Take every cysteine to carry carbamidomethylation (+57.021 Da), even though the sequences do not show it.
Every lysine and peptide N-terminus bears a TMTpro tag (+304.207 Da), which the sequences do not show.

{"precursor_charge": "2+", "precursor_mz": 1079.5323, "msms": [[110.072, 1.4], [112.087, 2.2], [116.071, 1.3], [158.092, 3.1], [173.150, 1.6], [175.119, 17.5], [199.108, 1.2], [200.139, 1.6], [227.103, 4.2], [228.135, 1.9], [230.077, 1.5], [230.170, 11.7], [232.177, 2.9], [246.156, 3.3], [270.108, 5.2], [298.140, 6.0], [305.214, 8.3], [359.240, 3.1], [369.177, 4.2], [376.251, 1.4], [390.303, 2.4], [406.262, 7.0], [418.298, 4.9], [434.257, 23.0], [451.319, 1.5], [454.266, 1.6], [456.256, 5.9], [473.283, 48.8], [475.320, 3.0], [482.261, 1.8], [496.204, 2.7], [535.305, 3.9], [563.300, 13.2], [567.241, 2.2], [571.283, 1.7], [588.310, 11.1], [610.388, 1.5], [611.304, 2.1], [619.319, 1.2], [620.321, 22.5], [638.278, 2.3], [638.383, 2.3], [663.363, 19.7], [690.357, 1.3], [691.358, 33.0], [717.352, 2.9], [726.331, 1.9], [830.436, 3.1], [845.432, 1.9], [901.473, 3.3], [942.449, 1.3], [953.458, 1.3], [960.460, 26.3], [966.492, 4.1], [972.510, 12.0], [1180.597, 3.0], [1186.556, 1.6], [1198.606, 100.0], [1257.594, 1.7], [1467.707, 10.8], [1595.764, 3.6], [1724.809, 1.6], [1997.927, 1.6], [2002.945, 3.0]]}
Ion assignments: 1198.606 y11, 473.283 y4, 691.358 b4, 960.460 b7, 434.257 b1, 620.321 b3, 663.363 a4, 175.119 y1, 563.300 b2, 972.510 y9, 588.310 y5, 1467.707 y14, 305.214 cleaved tag, 406.262 a1, 298.140 int. PEA, 456.256 y4-NH3, 270.108 int. PGD, 369.177 int. PEAA, 227.103 int. PE, 535.305 a2, 1595.764 y16, 901.473 y8, 246.156 y2, 359.240 y3, 830.436 y7, 158.092 y1-NH3, 1180.597 y11-H2O, 717.352 y6, 496.204 int. PGDPE, 567.241 int. PGDPEA, 112.087 imm. R-NH3, 611.304 int. PEAALE, 228.135 int. NL, 845.432 b6, 482.261 int. PEAAL, 1257.594 b10, 571.283 y5-NH3, 1186.556 b9, 200.139 int. NL-CO, 1724.809 y17, 230.077 int. DN, 942.449 b7-H2O, 199.108 int. PE-CO
Ranking:
1. EEGAPGDPEAALEDNLAR (confidence 99%)
Mods: only the fixed ones; Chemical formula: C84[13C]7H145N23[15N]2O35; Monoisotopic mass: 2157.0510 Da; Mass error: -0.5 ppm; Bonds covered: 15 of 17; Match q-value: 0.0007; Protein match: Mannosyl-oligosaccharide 1,2-alpha-mannosidase IA (MAN1A1, P33908); Protein positions: 106-123; Species: Homo sapiens

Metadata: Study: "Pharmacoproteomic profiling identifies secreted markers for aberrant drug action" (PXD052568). Organism: Homo sapiens. Conditions of this sample: strain: HepaRG. Proteolytic enzyme: trypsin.